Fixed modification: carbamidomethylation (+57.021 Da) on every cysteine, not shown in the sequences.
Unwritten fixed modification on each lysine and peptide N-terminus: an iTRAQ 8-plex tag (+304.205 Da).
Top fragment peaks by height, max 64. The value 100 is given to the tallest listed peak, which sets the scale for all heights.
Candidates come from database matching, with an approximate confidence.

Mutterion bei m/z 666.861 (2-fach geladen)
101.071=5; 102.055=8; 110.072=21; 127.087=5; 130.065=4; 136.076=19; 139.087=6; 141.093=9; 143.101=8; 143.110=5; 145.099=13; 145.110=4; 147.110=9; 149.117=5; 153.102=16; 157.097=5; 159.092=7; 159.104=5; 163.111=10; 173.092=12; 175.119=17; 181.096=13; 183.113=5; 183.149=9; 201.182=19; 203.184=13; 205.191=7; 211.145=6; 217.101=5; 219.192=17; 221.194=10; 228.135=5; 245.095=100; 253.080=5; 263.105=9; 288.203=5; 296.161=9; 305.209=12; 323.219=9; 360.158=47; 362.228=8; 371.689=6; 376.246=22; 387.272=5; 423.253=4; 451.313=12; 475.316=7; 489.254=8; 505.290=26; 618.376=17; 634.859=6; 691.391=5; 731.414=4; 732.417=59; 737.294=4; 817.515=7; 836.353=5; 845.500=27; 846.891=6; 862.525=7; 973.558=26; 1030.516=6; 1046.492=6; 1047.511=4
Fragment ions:
263.11 y2
360.16 y3
376.25 b1
505.29 b2
618.38 b3
732.42 b4
845.50 b5
973.56 b6
245.10 y2-H2O
296.16 y3-CH4SO
634.86 prec-CH4SO^2
101.07 imm(Q)
102.06 imm(E)
305.21 whole tag
Candidates, best first:
- AELNIQPM[+15.9949]P 0.75
- AELNIQPMP[+15.9949] 0.25
Localization is not certain.
Source protein: Multifunctional fusion protein (C7M84_007666, A0A3R7M733); Residues: 653-661; Neutral mass: 1331.707 Da

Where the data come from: Organism(s): Penaeus vannamei. Peptides were produced with trypsin as the protease. The peptides were measured on Q Exactive HF.